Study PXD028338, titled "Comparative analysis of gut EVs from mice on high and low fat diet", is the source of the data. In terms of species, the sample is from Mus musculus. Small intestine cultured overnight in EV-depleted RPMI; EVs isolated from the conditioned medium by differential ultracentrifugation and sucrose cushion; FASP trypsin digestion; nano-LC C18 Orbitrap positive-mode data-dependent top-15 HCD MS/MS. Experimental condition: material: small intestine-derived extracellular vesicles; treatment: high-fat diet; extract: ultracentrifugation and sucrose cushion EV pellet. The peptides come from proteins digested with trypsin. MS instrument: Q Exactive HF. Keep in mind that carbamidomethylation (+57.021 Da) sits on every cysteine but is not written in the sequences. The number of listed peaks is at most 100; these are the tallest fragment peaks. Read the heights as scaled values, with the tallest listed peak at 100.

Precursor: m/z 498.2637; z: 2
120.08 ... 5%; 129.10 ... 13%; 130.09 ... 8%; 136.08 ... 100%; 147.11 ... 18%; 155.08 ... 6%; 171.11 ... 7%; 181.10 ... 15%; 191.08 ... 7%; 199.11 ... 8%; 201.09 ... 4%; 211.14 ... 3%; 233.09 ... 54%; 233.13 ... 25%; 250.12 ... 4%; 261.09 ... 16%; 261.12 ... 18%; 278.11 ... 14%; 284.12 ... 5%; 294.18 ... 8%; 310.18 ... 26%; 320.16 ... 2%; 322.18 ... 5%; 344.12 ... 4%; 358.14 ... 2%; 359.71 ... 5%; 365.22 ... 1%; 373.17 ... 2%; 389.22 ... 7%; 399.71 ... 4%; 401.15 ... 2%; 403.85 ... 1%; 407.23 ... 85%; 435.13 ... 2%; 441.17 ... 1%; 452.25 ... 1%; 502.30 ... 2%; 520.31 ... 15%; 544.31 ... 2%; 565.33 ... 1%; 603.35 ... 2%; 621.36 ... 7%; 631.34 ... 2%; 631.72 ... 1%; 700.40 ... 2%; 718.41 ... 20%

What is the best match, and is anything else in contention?
1) YNPTLPYK [0.99]

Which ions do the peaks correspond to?
129.10: y1-H2O
130.09: y1-NH3
136.08: immonium Y
147.11: y1
171.11: internal PT-CO
181.10: internal PT-H2O
199.11: internal PT
211.14: internal LP
233.13: internal PY-CO
250.12: a2
261.09: b2-NH3
261.12: internal PY
278.11: b2
310.18: y2
358.14: b3-NH3
359.71: y6++
389.22: y3-H2O
407.23: y3
502.30: y4-H2O
520.31: y4
603.35: y5-H2O
621.36: y5
700.40: y6-H2O
718.41: y6

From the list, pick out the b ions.
b2.